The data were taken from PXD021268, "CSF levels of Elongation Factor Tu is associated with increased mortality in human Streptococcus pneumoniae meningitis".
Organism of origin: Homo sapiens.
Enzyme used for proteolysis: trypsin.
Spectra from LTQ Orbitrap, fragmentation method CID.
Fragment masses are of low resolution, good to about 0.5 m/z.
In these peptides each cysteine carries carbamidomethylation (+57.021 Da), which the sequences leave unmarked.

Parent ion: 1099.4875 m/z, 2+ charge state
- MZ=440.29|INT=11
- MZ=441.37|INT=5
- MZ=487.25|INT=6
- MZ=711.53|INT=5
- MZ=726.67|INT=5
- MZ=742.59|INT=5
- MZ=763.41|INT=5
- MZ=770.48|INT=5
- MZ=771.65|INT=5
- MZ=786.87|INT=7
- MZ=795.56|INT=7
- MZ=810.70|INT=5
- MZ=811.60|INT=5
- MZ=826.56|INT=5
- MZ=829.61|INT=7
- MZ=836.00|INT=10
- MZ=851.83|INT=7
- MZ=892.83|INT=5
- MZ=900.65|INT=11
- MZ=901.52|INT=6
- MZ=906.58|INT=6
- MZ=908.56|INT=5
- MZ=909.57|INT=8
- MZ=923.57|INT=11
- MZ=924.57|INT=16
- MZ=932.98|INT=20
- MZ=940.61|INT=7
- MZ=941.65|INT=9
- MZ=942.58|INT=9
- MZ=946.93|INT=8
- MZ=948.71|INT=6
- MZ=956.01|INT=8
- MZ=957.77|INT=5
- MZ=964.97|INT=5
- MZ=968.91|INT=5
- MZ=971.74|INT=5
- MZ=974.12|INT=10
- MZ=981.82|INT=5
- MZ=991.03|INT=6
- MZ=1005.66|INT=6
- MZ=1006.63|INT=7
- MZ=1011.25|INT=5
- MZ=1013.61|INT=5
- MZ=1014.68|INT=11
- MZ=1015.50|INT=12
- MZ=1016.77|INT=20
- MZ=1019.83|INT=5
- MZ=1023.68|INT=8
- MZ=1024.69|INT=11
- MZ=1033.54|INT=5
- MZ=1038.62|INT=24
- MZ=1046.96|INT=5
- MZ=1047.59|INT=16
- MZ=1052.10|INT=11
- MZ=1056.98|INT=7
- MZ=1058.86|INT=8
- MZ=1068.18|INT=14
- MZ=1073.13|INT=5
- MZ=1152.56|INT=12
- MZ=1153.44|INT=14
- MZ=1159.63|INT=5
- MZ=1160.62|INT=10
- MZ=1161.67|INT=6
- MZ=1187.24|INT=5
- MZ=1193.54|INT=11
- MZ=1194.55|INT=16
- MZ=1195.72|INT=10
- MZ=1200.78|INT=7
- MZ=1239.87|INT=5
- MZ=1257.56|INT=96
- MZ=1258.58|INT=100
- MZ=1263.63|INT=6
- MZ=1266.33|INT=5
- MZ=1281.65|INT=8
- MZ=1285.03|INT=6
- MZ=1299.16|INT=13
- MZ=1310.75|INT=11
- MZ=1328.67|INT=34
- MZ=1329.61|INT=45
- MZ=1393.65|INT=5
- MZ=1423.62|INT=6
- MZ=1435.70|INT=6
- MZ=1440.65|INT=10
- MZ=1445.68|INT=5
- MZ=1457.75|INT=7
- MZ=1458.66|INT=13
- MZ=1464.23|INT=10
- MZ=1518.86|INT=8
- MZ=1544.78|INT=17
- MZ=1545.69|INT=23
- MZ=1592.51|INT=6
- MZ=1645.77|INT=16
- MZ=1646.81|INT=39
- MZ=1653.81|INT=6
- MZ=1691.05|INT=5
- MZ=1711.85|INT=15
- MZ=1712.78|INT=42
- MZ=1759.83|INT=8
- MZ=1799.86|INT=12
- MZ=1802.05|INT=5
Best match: YFEITSEAPFLHYLSM[Oxidation]FS, 99%
Modified residues: oxidation on M16
Formula: C105H144N20O30S
Calculated mass: 2197.0078 Da
Precursor mass error: -21.5 ppm
Cleavages seen: 10 of 17
Protein's organism: Homo sapiens
Precursor neutral mass: 2196.960 Da
Order not fixed by the main ion series: Y1-E3, L11-H12, Y13-L14, S15-S18
Marked peaks:
- y4+, 487.25
- y6+ +YL, 763.41
- y8+ +LH, 1013.61
- y9+ +F, 1160.62
- y10+ +P, 1257.56
- y11+ +A, 1328.67
- y12+ +E, 1457.75
- y13+ +S, 1544.78
- y14+ +T, 1645.77
- b3+ +YFE, 440.29
- b8+, 941.65
- b9+ +P, 1038.62
- b12+ +FLH, 1435.70
- b14+ +YL, 1711.85
- b8-H2O+, 923.57
- y9+ isotope, 1161.67